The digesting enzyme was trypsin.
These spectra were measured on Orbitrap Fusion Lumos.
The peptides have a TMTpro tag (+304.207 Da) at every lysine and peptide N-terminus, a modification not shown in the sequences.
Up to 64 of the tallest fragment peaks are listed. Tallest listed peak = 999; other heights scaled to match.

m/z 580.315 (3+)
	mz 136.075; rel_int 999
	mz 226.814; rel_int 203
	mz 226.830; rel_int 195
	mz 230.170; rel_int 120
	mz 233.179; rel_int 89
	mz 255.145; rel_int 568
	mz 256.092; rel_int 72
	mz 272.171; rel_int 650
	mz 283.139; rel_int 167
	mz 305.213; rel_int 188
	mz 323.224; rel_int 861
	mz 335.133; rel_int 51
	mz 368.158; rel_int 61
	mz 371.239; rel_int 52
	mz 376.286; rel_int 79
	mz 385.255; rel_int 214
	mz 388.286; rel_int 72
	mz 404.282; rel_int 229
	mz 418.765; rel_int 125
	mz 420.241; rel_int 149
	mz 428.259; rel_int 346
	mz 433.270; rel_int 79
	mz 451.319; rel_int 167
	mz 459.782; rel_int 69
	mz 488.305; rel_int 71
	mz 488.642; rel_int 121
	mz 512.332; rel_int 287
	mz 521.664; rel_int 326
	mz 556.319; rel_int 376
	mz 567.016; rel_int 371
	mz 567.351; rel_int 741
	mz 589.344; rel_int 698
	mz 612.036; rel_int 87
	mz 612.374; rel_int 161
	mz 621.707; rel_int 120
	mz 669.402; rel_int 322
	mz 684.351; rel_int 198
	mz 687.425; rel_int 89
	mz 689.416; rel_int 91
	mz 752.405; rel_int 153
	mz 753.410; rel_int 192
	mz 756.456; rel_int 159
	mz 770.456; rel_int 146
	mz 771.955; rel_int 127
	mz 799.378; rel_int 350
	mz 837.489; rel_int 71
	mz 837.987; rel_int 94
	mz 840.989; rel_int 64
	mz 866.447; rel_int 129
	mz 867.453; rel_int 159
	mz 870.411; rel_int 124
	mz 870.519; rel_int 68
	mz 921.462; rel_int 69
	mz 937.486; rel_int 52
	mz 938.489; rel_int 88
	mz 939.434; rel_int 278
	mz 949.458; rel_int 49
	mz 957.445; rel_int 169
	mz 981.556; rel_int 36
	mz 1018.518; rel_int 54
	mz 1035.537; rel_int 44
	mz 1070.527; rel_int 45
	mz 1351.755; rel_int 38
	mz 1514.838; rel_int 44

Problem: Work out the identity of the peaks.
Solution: {"272.171": "y2", "371.239": "y3", "428.259": "y4", "556.319": "y5", "669.402": "y6", "420.241": "b1", "684.351": "b3", "799.378": "b4", "870.411": "b5", "957.445": "b6", "1070.527": "b7", "255.145": "y2-NH3", "939.434": "b6-H2O", "136.075": "immonium Y", "305.213": "intact tag"}

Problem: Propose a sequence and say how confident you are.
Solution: DTYDASLLQGVPR - 0.99

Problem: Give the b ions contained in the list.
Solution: b1, b3, b4, b5, b6 and b7.

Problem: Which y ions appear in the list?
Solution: y2, y3, y4, y5 and y6.